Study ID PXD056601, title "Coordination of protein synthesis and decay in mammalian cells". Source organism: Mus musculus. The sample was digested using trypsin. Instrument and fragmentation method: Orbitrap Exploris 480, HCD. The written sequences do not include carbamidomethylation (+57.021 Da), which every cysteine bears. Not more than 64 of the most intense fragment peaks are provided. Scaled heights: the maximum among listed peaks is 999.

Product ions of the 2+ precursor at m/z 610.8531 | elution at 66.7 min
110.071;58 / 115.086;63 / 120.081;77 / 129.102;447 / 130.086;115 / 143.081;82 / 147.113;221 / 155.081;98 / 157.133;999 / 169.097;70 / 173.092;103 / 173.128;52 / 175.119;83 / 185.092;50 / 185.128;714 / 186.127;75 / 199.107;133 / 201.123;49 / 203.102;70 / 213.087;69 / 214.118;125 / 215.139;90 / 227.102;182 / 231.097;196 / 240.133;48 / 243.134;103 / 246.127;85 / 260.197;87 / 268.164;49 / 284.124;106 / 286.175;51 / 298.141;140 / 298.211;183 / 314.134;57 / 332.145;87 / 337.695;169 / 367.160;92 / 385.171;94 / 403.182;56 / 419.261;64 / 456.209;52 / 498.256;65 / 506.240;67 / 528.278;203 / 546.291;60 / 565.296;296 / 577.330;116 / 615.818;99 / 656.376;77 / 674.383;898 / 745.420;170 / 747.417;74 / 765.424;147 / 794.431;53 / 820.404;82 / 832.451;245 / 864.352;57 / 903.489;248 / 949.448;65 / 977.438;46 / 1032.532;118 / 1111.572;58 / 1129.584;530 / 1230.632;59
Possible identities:
1) VDLKGPHVDLK, 90%
Precursor mass error: -0.7 ppm | Share of listed intensity explained: 12% | Backbone bonds with an ion: 4 of 10 | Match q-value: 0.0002 | Protein: AHNAK nucleoprotein 2 (Ahnak2, A0A7N9VR94) | Measured neutral mass: 1219.692 Da | Residues whose order the peaks leave open: V1-K4, G5-H7, V8-D9
Fragment annotation:
y1 147.113
y2 260.197
y7 765.424
b7 747.417
y1-H2O 129.102
y1-NH3 130.086
immonium H 110.071
Probably co-isolated: ALLATETPEASAPGTSGKK (3+, m/z 610.33): b2 185.128, b3 298.211, y4 419.261, y6 577.330, y7 674.383, y8 745.420, y9 832.451, y10 903.489, y11 1032.532, y12 1129.584, y13 1230.632